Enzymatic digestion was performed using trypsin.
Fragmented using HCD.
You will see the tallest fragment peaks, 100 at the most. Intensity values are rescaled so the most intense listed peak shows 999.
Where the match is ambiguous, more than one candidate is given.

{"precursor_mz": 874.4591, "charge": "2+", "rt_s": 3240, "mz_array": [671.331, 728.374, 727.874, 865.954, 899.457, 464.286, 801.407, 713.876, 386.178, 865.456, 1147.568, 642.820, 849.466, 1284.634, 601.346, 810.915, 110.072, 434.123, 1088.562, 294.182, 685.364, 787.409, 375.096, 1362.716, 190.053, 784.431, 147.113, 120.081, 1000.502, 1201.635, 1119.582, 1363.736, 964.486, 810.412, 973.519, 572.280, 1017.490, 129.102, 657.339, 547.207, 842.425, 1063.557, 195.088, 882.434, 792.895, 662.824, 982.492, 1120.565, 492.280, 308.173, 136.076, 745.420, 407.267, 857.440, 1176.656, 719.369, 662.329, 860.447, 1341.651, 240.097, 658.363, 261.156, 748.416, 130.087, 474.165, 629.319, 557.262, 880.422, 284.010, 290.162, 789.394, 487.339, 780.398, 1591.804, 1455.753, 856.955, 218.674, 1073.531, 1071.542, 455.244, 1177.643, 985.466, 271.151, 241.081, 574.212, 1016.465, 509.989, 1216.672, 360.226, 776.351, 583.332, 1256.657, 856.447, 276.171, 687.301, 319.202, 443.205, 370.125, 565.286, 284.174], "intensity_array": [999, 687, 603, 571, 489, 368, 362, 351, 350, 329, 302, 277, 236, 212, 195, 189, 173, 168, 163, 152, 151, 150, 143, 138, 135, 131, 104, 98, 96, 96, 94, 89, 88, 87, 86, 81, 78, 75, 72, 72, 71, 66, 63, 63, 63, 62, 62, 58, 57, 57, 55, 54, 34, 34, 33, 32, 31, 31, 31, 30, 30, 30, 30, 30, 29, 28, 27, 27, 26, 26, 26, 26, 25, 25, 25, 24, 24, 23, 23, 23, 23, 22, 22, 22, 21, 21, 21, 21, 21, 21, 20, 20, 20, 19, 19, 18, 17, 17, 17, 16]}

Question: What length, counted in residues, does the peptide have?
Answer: A total of 15 residues.

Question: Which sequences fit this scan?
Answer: RNDSVIVDTFHGLFK (confidence 99%)

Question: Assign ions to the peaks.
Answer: 110.072 [imm H] | 120.081 [imm F] | 129.102 [y1-H2O] | 130.087 [y1-NH3] | 147.113 [y1] | 195.088 [int(HG)] | 271.151 [b2] | 276.171 [y2-H2O] | 294.182 [y2] | 308.173 [int(HGL)] | 386.178 [b3] | 407.267 [y3] | 443.205 [int(TFHG)] | 455.244 [int(FHGL)] | 464.286 [y4] | 565.286 [b10-H2O^2] | 572.280 [b5] | 601.346 [y5] | 642.820 [b11^2] | 662.329 [b12-H2O^2] | 662.824 [b12-NH3^2] | 671.331 [b12^2] | 685.364 [b6] | 727.874 [b13^2] | 728.374 [b13^2+i] | 748.416 [y6] | 784.431 [b7] | 787.409 [y14-H2O^2] | 792.895 [b14-NH3^2] | 801.407 [b14^2] | 849.466 [y7] | 865.456 [p-H2O^2] | 865.954 [p-NH3^2] | 882.434 [b8-NH3] | 899.457 [b8] | 964.486 [y8] | 982.492 [b9-H2O] | 1000.502 [b9] | 1063.557 [y9] | 1119.582 [a10] | 1147.568 [b10] | 1284.634 [b11] | 1341.651 [b12] | 1591.804 [y14]